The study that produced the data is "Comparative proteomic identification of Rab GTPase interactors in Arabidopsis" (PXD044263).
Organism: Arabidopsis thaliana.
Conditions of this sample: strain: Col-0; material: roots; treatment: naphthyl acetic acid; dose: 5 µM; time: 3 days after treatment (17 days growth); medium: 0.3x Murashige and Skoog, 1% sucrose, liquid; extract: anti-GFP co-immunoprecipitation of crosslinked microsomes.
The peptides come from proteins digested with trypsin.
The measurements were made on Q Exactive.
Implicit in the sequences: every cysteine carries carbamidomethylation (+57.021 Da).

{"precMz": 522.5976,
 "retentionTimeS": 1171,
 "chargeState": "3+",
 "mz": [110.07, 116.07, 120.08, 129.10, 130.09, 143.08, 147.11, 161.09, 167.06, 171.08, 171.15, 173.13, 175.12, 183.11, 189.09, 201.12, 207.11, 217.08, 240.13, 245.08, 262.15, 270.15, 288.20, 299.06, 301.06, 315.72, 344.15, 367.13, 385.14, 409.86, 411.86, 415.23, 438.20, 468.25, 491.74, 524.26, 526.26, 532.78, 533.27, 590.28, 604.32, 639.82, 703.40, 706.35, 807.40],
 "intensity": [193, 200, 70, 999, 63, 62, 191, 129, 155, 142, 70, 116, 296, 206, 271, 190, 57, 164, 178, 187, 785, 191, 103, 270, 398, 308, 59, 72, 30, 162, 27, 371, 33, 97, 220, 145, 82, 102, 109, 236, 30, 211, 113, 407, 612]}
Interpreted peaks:
y1 +R	175.12
y2 +S	262.15
y7	706.35
y8 +T	807.40
y9^2 +K	468.25
y10^2 +E	532.78
y11^2 +D	590.28
y12^2 +V	639.82
b2 +ST	189.09
b2-H2O	171.08
b3-H2O	270.15
a2	161.09
int. VDE	344.15
Peptide matches:
* STVVDEKTGGSKDSR [firm, 99%]
Modifications: none
Formula: C62H108N20O27
Monoisotopic mass: 1564.7693 Da
Error: +1.1 ppm
Intensity explained: 39%
Backbone bonds with an ion: 9 of 14
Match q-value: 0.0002
Protein's organism: Arabidopsis thaliana
Observed mass: 1564.771 Da
Order not shown by the fragments: S1-T2, G9-D13